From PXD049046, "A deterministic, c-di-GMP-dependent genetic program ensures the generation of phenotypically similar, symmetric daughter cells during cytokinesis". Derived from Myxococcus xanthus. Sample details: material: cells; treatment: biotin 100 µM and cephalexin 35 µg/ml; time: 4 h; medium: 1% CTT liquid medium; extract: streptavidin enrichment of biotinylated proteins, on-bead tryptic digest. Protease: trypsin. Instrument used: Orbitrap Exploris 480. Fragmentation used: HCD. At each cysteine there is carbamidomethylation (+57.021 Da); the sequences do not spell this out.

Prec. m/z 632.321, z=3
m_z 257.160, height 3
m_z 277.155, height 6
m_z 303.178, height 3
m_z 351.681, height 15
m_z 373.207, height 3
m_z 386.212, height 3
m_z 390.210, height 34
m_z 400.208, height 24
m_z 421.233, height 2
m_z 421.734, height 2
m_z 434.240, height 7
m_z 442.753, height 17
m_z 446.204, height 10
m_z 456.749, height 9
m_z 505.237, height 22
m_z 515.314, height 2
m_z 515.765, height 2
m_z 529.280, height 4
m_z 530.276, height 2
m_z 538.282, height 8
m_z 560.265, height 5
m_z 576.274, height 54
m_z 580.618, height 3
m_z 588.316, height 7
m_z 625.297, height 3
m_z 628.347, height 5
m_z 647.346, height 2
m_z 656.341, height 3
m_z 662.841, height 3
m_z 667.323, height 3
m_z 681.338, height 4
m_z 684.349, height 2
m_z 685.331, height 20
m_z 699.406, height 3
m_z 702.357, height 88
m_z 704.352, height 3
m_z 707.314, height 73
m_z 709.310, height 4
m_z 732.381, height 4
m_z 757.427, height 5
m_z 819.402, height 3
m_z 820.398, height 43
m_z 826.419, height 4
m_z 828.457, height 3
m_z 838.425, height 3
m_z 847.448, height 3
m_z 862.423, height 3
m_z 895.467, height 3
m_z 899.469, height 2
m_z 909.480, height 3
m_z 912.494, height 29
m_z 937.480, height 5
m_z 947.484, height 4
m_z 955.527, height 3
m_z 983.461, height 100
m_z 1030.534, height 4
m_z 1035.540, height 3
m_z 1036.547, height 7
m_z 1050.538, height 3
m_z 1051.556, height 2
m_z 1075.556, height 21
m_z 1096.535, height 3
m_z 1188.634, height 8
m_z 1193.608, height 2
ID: KQPSFNPIYIMADSGAR (almost certain)
Mods: none
Molecular formula: C84H131N23O25S
Monoisotopic mass: 1893.9407 Da
Matched intensity: 80%
Backbone bonds with an ion: 11 of 16
Protein: DNA-directed RNA polymerase subunit beta' (rpoC, Q1D7U2)
Location: 706-722
Species: Myxococcus xanthus
Order not fixed by the main ion series: K1-Q2, P3-F5, G15-R17
Labelled peaks: y3+ (303.178) | y4+ (390.210) | y5+ (505.237) | y6+ (576.274) | y7+ (707.314) | y8+ (820.398) | y9+ (983.461) | y11+ (1193.608) | b2+ (257.160) | b5+ (588.316) | b6+ (702.357) | b6++ (351.681) | b7++ (400.208) | b8+ (912.494) | b8++ (456.749) | b9+ (1075.556) | b9++ (538.282) | b10+ (1188.634) | b6-H2O+ (684.349) | b6-NH3+ (685.331) | b8-NH3+ (895.467) | b9-H2O++ (529.280) | internal IY (277.155) | internal PSFN (446.204) | internal PSFNPI (656.341)